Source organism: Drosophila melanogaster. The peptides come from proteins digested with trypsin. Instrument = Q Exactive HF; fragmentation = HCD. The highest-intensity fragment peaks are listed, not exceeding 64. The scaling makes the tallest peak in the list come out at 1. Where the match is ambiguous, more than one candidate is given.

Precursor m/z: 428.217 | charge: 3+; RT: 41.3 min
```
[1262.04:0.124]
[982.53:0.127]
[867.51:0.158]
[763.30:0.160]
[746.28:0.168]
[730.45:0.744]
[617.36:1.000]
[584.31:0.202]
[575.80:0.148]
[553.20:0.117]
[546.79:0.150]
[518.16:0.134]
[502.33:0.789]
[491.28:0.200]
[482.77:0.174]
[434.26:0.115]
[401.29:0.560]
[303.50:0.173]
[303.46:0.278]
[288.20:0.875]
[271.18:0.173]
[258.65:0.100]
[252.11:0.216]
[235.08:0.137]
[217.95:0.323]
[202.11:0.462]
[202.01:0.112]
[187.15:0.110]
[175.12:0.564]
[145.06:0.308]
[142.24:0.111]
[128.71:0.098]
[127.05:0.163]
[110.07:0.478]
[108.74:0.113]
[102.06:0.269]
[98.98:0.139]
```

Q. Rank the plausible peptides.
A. DGENHLDTLLR
Assignment confidence: 99%

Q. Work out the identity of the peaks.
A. immonium E 102.06; immonium H 110.07; a2 145.06; y1 175.12; int(NH) 252.11; y2-NH3 271.18; y2 288.20; y3 401.29; y7(2+) 434.26; y8-NH3(2+) 482.77; y8(2+) 491.28; y4 502.33; y9-H2O(2+) 546.79; b5 553.20; y10-NH3(2+) 575.80; y10(2+) 584.31; y5 617.36; y6 730.45; b7-H2O 763.30; y7 867.51

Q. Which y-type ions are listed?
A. y1, y2, y3, y4, y5, y6, y7, y8 and y10.